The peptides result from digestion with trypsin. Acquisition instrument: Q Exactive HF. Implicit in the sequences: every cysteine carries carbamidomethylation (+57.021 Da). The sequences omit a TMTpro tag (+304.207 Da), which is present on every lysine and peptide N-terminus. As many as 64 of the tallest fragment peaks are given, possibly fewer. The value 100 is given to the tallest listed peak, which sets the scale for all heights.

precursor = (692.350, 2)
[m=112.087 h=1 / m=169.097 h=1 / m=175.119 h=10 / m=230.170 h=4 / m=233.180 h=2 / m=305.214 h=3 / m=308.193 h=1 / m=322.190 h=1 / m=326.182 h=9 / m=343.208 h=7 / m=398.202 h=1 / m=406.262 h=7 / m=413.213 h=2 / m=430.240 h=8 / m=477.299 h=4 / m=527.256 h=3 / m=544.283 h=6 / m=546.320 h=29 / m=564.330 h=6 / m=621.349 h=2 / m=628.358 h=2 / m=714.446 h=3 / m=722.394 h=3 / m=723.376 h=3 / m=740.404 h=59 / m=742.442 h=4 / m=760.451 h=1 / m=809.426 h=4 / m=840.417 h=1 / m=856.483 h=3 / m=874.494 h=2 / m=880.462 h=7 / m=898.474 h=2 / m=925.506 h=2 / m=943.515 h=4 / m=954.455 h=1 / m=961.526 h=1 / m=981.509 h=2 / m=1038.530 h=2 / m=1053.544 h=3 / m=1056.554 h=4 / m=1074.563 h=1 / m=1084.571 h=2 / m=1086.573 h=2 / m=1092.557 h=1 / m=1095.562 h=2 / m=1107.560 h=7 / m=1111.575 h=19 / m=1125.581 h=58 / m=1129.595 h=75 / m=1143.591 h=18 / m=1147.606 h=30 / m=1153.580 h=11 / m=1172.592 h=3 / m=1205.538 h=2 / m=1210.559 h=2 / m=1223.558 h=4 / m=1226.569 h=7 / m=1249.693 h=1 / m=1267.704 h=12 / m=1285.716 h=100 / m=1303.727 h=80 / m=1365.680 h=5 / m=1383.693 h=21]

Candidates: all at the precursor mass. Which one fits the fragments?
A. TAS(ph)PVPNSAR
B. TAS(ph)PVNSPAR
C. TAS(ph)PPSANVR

It is B, TAS(ph)PVNSPAR.

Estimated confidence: 0.99
Annotation: 112.087 -> immonium R-NH3, 175.119 -> y1, 305.214 -> cleaved tag, 326.182 -> y3-NH3, 343.208 -> y3, 398.202 -> internal PVNS, 406.262 -> b1, 413.213 -> y4-NH3, 430.240 -> y4, 477.299 -> b2, 527.256 -> y5-NH3, 544.283 -> y5, 546.320 -> b3-H3PO4, 722.394 -> y7-H2O, 723.376 -> y7-NH3, 740.404 -> y7, 742.442 -> b5-H3PO4, 809.426 -> y8-H3PO4, 840.417 -> b5, 856.483 -> b6-H3PO4, 880.462 -> y9-H3PO4, 943.515 -> b7-H3PO4, 954.455 -> b6, 1383.693 -> precursor